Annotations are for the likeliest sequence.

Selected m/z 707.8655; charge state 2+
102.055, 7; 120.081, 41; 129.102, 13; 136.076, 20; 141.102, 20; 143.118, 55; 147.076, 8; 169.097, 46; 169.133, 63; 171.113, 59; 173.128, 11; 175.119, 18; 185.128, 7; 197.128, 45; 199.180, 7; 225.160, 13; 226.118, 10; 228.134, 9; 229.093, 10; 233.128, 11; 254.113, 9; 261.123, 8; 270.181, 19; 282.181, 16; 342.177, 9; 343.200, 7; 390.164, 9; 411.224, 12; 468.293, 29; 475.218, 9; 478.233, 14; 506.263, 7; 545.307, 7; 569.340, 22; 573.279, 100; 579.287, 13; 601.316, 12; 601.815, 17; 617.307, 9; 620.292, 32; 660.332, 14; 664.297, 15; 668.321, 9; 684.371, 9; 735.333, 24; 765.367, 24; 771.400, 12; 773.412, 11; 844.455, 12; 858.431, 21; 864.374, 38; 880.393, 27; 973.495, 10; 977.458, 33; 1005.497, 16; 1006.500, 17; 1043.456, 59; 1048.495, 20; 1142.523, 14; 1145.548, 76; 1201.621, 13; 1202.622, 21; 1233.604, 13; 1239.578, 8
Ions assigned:
m/z 478.233: y4
m/z 664.297: y6
m/z 735.333: y7
m/z 864.374: y8
m/z 977.458: y9
m/z 1048.495: y10
m/z 1145.548: y11
m/z 573.279: y11++
m/z 171.113: b2
m/z 270.181: b3
m/z 129.102: y1-H2O
m/z 143.118: a2
m/z 282.181: int(PAI)
m/z 411.224: int(PAIE)
m/z 102.055: Imm-E
Proposed sequence: GLVPAIEAADAMT[+27.9949]K 0.85; none of these 0.15
PTMs: formylation on T13
Elemental formula: C61H103N15O21S
Monoisotopic mass: 1413.7174 Da
Explained intensity: 37%
Backbone bonds with an ion: 8 of 13
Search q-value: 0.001
Neutral mass: 1413.716 Da
Order not shown by the fragments: G1-L2, A9-D10, A11-K14

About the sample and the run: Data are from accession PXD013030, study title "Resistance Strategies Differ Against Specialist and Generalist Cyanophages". Recorded for this sample: organism: Synechococcus; treatment: uninfected. Proteins were proteolysed with trypsin. Fragment spectra were generated by HCD and measured on Q Exactive.